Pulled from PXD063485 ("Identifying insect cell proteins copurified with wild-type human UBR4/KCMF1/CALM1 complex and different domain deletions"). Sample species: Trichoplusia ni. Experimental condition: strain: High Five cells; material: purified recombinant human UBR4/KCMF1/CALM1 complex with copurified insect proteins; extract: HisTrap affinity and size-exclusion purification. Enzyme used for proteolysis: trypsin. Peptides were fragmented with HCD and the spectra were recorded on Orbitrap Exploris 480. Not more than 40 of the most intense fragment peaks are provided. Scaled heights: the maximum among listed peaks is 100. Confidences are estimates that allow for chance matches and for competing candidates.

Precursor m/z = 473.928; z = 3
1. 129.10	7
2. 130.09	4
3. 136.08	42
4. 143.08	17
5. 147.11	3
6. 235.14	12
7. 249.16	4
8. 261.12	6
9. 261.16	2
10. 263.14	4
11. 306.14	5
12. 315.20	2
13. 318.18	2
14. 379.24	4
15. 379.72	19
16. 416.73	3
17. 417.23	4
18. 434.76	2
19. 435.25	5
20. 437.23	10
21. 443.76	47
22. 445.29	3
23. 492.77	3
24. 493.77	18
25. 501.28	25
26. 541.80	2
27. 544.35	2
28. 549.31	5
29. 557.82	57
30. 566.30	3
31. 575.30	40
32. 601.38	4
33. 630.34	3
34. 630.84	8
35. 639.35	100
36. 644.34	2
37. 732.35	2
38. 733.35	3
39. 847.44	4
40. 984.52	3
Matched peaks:
mz,ion
639.35,y11^2
557.82,y10^2
443.76,y8^2
136.08,imm(Y)
501.28,y9^2
143.08,b1
630.84,y11-NH3^2
129.10,y1-H2O
549.31,y10-NH3^2
306.14,b2
435.25,y8-NH3^2
379.24,y7^2
601.38,y6
130.09,y1-NH3
147.11,y1
445.29,y4
492.77,y9-NH3^2
630.34,y11-H2O^2
984.52,y9-NH3
434.76,y8-H2O^2
Candidate peptides:
* [Carbamyl]-VYLDERGVAARK [probable]
Modifications: carbamylation on the N-terminus
Elemental formula: C61H102N20O19
Matched intensity: 71%
Cleavages seen: 8 of 11
Protein: Ankyrin repeat domain-containing protein 17 isoform X1 (LOC113496677, A0A7E5VUF2)
Position in protein: 766-777
Stretches of unproven order: G7-V8, A9-R11